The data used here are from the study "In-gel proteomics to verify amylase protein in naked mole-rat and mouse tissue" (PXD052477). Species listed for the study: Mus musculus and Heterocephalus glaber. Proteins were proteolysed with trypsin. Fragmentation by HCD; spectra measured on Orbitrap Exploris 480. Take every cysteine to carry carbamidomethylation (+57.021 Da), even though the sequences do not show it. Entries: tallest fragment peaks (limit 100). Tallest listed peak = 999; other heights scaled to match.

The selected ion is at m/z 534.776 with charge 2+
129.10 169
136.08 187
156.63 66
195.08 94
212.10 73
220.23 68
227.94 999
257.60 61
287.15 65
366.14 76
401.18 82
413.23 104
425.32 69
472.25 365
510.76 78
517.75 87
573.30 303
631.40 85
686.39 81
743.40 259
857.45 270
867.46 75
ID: NPNGLTPEAR
Est. probability: 99%
Calculated monoisotopic mass: 1067.5360 Da; Share of listed intensity explained: 43%; Cleavages seen: 5 of 9; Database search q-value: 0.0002; Precursor neutral mass: 1067.537 Da; Order not fixed by the main ion series: N1-P2, P7-R10
Annotation:
  472.25 y4
  573.30 y5
  857.45 y8
  743.40 y7
  195.08 b2-NH3
  686.39 y6
  366.14 b4-NH3
  212.10 b2
  287.15 y5++